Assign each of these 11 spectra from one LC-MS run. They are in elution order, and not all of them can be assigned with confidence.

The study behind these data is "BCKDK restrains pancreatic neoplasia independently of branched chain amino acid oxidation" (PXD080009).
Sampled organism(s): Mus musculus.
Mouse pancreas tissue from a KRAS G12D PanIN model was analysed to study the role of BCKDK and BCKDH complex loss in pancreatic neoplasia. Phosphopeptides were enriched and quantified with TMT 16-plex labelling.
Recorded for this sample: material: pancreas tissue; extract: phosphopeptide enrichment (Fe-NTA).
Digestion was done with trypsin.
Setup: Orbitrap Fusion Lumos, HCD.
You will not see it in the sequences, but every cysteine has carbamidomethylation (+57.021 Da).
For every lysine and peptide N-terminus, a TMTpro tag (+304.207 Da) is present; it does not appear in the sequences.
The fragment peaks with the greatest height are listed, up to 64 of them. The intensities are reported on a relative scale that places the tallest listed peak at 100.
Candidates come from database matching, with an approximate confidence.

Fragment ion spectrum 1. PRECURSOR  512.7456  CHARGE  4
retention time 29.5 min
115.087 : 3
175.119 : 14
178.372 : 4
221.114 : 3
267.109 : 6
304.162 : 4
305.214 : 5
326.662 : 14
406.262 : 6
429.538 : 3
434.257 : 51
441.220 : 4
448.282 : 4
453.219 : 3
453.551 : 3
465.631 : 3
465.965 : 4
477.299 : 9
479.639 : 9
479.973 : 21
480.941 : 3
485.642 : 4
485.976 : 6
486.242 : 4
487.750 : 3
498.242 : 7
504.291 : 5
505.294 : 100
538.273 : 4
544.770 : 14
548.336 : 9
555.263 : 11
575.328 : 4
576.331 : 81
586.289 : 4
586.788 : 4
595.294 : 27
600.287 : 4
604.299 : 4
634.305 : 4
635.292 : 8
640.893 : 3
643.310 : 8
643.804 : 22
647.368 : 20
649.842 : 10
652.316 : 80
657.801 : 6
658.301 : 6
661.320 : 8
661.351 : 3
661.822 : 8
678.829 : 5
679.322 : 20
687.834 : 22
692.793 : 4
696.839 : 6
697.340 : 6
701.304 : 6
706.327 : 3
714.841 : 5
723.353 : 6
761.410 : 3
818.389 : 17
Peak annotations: 175.119 -> y1, 304.162 -> y2, 441.220 -> y3, 221.114 -> y3^2, 498.242 -> y4, 555.263 -> y5, 652.316 -> y6, 326.662 -> y6^2, 701.304 -> y12^2, 434.257 -> b1, 505.294 -> b2, 576.331 -> b3, 647.368 -> b4, 761.410 -> b5, 634.305 -> y6-H2O, 635.292 -> y6-NH3, 818.389 -> y8-H3PO4, 487.750 -> y9-H3PO4^2, 544.770 -> y10-H3PO4^2, 595.294 -> y11-H3PO4^2, 692.793 -> y12-NH3^2, 687.834 -> y13-H3PO4^2, 723.353 -> y14-H3PO4^2, 649.842 -> b10-H3PO4^2, 406.262 -> a1, 477.299 -> a2, 548.336 -> a3, 267.109 -> int. HE, 486.242 -> int. NTNR, 305.214 -> intact tag
Candidate sequences:
#1 EAAANTNRPS(ph)PGGHER, 0.99
Modified residues: phosphorylation on S10
Chemical formula: C74[13C]7H132N27[15N]2O31P
Intensity explained: 72%
Backbone bonds with an ion: 11 of 15
Protein match: Nuclear protein 1 (Nupr1, Q9WTK0)

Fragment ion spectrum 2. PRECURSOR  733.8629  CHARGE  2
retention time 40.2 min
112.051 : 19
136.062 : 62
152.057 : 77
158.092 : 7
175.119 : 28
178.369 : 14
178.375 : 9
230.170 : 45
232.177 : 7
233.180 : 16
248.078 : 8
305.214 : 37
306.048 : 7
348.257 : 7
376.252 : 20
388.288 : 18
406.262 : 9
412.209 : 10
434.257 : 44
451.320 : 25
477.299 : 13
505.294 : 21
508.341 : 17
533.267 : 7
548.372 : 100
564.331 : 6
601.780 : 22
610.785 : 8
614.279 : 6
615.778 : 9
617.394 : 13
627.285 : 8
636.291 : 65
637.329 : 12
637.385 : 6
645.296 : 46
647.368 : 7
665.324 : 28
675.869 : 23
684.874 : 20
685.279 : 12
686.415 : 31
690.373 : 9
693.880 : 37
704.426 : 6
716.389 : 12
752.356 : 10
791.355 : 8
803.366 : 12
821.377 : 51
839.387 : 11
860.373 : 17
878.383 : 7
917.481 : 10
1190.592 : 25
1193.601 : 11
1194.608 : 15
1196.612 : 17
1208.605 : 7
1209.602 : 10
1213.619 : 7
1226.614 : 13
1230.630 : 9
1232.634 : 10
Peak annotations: 451.320 -> y1, 548.372 -> y2, 434.257 -> b1, 505.294 -> b2, 665.324 -> b3, 752.356 -> b4, 617.394 -> y3-H3PO4, 704.426 -> y4-H3PO4, 821.377 -> b5-H3PO4, 406.262 -> a1, 477.299 -> a2, 637.329 -> a3, 684.874 -> precursor-H3PO4^2, 305.214 -> intact tag
Candidate sequences:
#1 EACSS(ph)PK, 0.99
Modified residues: phosphorylation on S5
Chemical formula: C46[13C]14H102N11[15N]4O22PS
Intensity explained: 31%
Backbone bonds with an ion: 6 of 6
Protein match: Replication factor C subunit 1 (Rfc1, P35601)

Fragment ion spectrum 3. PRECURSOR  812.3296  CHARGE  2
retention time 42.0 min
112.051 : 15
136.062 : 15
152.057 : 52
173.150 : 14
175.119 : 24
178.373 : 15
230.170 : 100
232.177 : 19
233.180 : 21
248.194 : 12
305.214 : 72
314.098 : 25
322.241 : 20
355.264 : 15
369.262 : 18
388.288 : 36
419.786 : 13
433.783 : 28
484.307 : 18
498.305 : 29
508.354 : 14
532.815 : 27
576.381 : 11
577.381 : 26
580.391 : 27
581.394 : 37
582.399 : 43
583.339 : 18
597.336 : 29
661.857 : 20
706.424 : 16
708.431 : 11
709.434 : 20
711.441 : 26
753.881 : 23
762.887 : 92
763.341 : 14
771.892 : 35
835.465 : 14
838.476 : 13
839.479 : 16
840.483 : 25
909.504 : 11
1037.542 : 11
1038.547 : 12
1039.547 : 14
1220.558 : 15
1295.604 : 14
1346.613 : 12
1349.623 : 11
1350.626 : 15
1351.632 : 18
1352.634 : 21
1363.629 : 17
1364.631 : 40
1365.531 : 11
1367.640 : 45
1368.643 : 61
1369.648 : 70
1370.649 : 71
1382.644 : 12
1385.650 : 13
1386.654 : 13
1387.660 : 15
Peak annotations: 175.119 -> y1, 763.341 -> precursor-H3PO4^2, 305.214 -> intact tag
Candidate sequences:
#1 MES(ph)TEENEDR, 0.40
#2 MEST(ph)EENEDR, 0.15
These differ only in where the modification sits.

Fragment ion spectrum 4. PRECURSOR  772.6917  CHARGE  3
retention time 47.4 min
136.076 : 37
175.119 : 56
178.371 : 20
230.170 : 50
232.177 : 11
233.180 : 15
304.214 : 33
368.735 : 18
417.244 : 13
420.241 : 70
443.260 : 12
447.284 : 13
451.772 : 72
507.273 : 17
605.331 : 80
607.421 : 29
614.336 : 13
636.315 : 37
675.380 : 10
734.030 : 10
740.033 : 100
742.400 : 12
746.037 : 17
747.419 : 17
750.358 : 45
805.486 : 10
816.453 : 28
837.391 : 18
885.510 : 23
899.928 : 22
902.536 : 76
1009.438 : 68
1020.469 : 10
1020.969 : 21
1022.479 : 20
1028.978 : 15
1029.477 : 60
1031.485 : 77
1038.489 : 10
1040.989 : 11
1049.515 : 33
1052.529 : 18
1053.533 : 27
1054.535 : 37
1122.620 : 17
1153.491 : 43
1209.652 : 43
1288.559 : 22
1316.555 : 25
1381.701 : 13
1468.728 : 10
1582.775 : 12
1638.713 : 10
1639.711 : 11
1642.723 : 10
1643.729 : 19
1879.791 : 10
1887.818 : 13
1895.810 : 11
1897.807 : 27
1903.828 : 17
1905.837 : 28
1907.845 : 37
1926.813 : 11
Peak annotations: 175.119 -> y1, 607.421 -> y2, 304.214 -> y2^2, 368.735 -> y3^2, 420.241 -> b1, 507.273 -> b2, 636.315 -> b3, 750.358 -> b4, 837.391 -> b5, 1009.438 -> b7, 1153.491 -> b9, 1316.555 -> b10, 805.486 -> y4-H3PO4, 902.536 -> y5-H3PO4, 451.772 -> y5-H3PO4^2, 1122.620 -> y7-H3PO4, 1209.652 -> y8-H3PO4, 605.331 -> y8-H3PO4^2, 1381.701 -> y10-H3PO4, 1468.728 -> y11-H3PO4, 1582.775 -> y12-H3PO4, 1879.791 -> y14-NH3, 899.928 -> y14-H3PO4^2, 1288.559 -> a10, 740.033 -> precursor-H3PO4^3, 136.076 -> Y immonium
Candidate sequences:
#1 DSENSGDSGYPS(ph)EKR, 0.99
Modified residues: phosphorylation on S12
Chemical formula: C80[13C]14H149N22[15N]4O39P
Intensity explained: 55%
Backbone bonds with an ion: 11 of 14
Protein match: Eukaryotic elongation factor 2 kinase (Eef2k, O08796)

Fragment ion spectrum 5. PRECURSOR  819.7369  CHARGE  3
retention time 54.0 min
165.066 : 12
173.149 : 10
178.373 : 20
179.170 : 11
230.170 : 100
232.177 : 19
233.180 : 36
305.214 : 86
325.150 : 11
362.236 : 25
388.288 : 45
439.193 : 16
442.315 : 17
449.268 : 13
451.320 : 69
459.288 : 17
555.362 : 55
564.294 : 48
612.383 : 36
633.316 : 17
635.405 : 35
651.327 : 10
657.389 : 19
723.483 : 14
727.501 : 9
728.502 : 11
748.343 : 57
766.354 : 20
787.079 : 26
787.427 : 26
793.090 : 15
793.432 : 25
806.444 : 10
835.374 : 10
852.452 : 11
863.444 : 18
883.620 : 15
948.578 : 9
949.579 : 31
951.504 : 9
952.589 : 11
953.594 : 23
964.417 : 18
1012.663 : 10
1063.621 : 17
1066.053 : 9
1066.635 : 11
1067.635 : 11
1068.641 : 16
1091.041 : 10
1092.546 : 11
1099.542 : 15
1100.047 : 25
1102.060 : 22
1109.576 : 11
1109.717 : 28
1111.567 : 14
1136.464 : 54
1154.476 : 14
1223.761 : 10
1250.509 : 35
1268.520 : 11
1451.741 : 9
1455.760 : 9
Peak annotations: 451.320 -> y1, 883.620 -> y2, 442.315 -> y2^2, 1012.663 -> y3, 1109.717 -> y4, 555.362 -> y4^2, 1223.761 -> y5, 612.383 -> y5^2, 362.236 -> b1, 449.268 -> b2, 564.294 -> b3, 651.327 -> b4, 766.354 -> b5, 633.316 -> b4-H2O, 748.343 -> b5-H2O, 835.374 -> b6-H3PO4, 964.417 -> b7-H3PO4, 1136.464 -> b9-H3PO4, 1250.509 -> b10-H3PO4, 787.079 -> precursor-H3PO4^3, 305.214 -> intact tag
Candidate sequences:
#1 GSDSDS(ph)EGDNPEKK, 0.95
Modified residues: phosphorylation on S6
Chemical formula: C80[13C]21H165N20[15N]6O41P
Intensity explained: 46%
Backbone bonds with an ion: 10 of 13
Protein match: Vacuolar protein sorting-associated protein 4A (Vps4a, Q8VEJ9)

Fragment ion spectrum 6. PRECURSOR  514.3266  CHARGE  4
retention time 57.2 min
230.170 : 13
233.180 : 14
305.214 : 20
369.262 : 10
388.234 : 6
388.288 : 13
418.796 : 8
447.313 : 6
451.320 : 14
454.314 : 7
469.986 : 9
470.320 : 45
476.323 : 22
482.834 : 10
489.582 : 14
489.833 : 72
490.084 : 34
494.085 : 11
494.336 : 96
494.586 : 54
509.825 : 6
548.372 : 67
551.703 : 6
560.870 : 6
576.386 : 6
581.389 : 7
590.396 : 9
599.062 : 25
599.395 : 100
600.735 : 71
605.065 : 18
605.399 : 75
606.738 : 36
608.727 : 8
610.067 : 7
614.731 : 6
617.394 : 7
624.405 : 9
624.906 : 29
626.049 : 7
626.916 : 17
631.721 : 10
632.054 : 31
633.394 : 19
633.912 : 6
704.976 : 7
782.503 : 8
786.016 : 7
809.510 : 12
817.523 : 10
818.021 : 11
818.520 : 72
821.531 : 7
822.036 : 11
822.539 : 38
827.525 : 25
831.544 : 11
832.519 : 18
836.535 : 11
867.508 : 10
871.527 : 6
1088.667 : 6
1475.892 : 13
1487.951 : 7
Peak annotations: 451.320 -> y1, 548.372 -> y2, 369.262 -> b1^2, 418.796 -> b2^2, 454.314 -> b3^2, 447.313 -> b4^3, 617.394 -> y3-H3PO4, 560.870 -> y5-H3PO4^2, 704.976 -> b5-H3PO4^2, 489.833 -> precursor-H3PO4^4, 509.825 -> precursor-H2O^4, 305.214 -> intact tag, 490.084 -> precursor-H3PO4^4 M+1
Candidate sequences:
#1 KVAKS(ph)PK, 0.99
Modified residues: phosphorylation on S5
Chemical formula: C66[13C]28H165N14[15N]8O24P
Intensity explained: 19%
Backbone bonds with an ion: 6 of 6

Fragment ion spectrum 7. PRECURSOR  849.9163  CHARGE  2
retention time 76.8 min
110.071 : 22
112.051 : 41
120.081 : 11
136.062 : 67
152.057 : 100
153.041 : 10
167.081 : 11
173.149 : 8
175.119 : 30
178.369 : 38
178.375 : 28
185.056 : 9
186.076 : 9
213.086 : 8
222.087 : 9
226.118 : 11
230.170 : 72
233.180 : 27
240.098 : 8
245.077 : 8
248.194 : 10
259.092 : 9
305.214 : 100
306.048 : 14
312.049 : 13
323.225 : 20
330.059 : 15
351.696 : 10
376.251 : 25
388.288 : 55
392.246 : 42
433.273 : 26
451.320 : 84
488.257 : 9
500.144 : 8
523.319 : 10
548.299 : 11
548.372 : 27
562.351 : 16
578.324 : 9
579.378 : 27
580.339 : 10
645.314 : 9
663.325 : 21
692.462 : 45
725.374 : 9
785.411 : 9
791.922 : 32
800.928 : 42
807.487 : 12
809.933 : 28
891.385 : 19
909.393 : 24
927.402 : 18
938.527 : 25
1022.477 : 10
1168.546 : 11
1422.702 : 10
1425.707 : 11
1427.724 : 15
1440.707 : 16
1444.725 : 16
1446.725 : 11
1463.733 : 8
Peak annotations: 451.320 -> y1, 579.378 -> y2, 692.462 -> y3, 807.487 -> y4, 938.527 -> y5, 392.246 -> b1, 562.351 -> y2-NH3, 548.299 -> b3-H3PO4, 663.325 -> b4-H3PO4, 909.393 -> b6-H3PO4, 1022.477 -> b7-H3PO4, 800.928 -> precursor-H3PO4^2, 305.214 -> intact tag
Candidate sequences:
#1 SSS(ph)DMDLQK, 0.70
#2 SS(ph)SDMDLQK, 0.30
These differ only in where the modification sits.
Protein match: SH3 domain-containing protein 19 (Sh3d19, Q91X43)

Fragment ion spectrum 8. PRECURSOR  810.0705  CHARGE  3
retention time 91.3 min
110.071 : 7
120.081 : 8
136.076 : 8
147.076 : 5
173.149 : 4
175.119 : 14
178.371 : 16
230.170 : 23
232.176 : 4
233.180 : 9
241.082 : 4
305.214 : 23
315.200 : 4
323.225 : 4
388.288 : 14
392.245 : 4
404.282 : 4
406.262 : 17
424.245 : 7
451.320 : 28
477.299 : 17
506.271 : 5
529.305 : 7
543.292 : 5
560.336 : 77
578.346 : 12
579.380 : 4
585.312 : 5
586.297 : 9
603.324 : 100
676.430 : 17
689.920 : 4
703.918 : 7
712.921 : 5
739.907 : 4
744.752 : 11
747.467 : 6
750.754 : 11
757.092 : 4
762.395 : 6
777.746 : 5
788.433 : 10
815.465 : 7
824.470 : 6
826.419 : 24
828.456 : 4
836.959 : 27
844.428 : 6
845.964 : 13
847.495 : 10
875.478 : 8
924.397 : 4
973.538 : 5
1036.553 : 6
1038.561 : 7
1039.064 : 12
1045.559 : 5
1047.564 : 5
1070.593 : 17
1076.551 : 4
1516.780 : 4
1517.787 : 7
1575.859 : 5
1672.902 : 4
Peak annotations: 175.119 -> y1, 506.271 -> y4, 603.324 -> y5, 924.397 -> y8, 406.262 -> b1, 477.299 -> b2, 585.312 -> y5-H2O, 586.297 -> y5-NH3, 826.419 -> y8-H3PO4, 739.907 -> y11-H3PO4^2, 1575.859 -> y12-H3PO4, 788.433 -> y12-H3PO4^2, 1672.902 -> y13-H3PO4, 836.959 -> y13-H3PO4^2, 560.336 -> b3-H3PO4, 703.918 -> b8-H3PO4^2, 847.495 -> int. PPGYK, 120.081 -> F immonium, 136.076 -> Y immonium, 305.214 -> intact tag
Candidate sequences:
#1 TAT(ph)PPGYKPGS(ph)PPSFR, 0.99
Modified residues: phosphorylation on T3 and phosphorylation on S11
Chemical formula: C92[13C]14H166N22[15N]4O34P2
Intensity explained: 52%
Backbone bonds with an ion: 6 of 15
Protein match: Atrophin-1 (Atn1, O35126)

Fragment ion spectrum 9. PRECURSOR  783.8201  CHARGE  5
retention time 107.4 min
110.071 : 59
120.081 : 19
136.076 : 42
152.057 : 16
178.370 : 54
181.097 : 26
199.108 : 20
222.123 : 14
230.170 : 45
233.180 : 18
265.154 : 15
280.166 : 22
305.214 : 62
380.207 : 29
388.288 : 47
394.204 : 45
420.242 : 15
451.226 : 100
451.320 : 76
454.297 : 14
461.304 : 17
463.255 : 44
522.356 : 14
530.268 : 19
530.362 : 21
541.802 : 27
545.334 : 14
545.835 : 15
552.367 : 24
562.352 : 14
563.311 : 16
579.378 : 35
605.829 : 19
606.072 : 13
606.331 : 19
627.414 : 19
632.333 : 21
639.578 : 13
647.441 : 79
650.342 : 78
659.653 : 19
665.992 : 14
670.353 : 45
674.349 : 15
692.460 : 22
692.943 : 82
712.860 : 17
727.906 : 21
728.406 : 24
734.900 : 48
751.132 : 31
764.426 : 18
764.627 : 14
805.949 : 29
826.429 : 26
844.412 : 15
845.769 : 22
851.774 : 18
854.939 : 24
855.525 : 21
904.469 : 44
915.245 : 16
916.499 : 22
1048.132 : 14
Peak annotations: 451.320 -> y1, 579.378 -> y2, 692.460 -> y3, 855.525 -> y4, 692.943 -> y6^2, 563.311 -> b4, 650.342 -> b5, 394.204 -> b6^2, 451.226 -> b7^2, 674.349 -> b14^3, 844.412 -> b18^3, 562.352 -> y2-NH3, 632.333 -> b5-H2O, 110.071 -> H immonium, 136.076 -> Y immonium, 305.214 -> intact tag
Candidate sequences:
#1 GGSGSHNWGTVKDELTES(ph)PKYIQK, 0.65
#2 GGSGSHNWGT(ph)VKDELTESPKYIQK, 0.15
#3 GGSGSHNWGTVKDELT(ph)ESPKYIQK, 0.05
These differ only in where the modification sits.
Protein match: SERPINE1 mRNA-binding protein 1 (Serbp1, Q9CY58)

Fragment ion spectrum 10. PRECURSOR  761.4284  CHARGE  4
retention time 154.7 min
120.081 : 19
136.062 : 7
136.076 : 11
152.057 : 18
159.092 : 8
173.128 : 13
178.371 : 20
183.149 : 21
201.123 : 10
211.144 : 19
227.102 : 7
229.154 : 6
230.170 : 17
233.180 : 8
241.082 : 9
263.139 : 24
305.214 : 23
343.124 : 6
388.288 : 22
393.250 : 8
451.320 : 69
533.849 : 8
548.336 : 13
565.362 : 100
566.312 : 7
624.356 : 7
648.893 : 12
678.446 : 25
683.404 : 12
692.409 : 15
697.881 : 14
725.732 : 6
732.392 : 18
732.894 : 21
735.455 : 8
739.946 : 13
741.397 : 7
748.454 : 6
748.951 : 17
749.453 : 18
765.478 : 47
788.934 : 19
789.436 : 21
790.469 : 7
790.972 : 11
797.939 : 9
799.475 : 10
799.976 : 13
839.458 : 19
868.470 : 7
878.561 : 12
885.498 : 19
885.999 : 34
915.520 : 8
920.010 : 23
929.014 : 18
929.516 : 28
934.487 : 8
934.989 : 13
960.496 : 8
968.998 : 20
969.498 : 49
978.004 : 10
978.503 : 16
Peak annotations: 451.320 -> y1, 565.362 -> y2, 678.446 -> y3, 765.478 -> y4, 878.561 -> y5, 697.881 -> b6^2, 741.397 -> b7^2, 797.939 -> b8^2, 934.487 -> b11^2, 978.004 -> b12^2, 548.336 -> y2-NH3, 748.454 -> y4-NH3, 533.849 -> b4-H3PO4^2, 624.356 -> b5-H2O^2, 648.893 -> b6-H3PO4^2, 692.409 -> b7-H3PO4^2, 732.392 -> b7-H2O^2, 748.951 -> b8-H3PO4^2, 788.934 -> b8-H2O^2, 799.475 -> b9-H3PO4^2, 839.458 -> b9-H2O^2, 885.498 -> b11-H3PO4^2, 929.014 -> b12-H3PO4^2, 968.998 -> b12-H2O^2, 969.498 -> b12-NH3^2, 173.128 -> int. SL-CO, 183.149 -> int. PL-CO, 201.123 -> int. SL, 211.144 -> int. PL, 120.081 -> F immonium, 305.214 -> intact tag, 732.894 -> b7-H2O^2 M+1, 749.453 -> b8-H3PO4^2 M+1, 789.436 -> b8-H2O^2 M+1, 799.976 -> b9-H3PO4^2 M+1, 885.999 -> b11-H3PO4^2 M+1, 929.516 -> b12-H3PO4^2 M+1, 934.989 -> b11^2 M+1, 978.503 -> b12^2 M+1
Candidate sequences:
#1 KLS(ph)FTESLTGDSPLLSLNK, 0.90
#2 KLSFT(ph)ESLTGDSPLLSLNK, 0.05
These differ only in where the modification sits.
Modified residues: phosphorylation on S3
Chemical formula: C115[13C]21H228N25[15N]6O43P
Intensity explained: 74%
Backbone bonds with an ion: 10 of 18
Protein match: Nuclear factor NF-kappa-B p105 subunit (Nfkb1, P25799)

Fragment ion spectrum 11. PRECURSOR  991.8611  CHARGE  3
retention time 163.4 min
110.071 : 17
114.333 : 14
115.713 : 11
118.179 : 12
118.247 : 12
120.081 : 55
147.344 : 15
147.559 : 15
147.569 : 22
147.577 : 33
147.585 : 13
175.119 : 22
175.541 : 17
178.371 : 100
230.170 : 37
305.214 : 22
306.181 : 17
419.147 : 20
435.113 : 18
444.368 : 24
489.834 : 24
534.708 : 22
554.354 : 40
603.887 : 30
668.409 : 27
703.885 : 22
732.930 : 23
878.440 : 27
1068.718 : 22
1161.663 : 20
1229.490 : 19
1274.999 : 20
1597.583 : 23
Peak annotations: 175.119 -> y1, 878.440 -> y8, 489.834 -> b4^2, 554.354 -> b5^2, 603.887 -> b6^2, 668.409 -> b7^2, 732.930 -> b8^2, 305.214 -> intact tag
Candidate sequences:
#1 KAVAEVEEMCNILSMEGVTVR, 0.90
Modified residues: only the fixed ones
Chemical formula: C114[13C]14H219N29[15N]4O40S3
Intensity explained: 26%
Backbone bonds with an ion: 7 of 20
Protein match: Glycine amidinotransferase, mitochondrial (Gatm, Q9D964)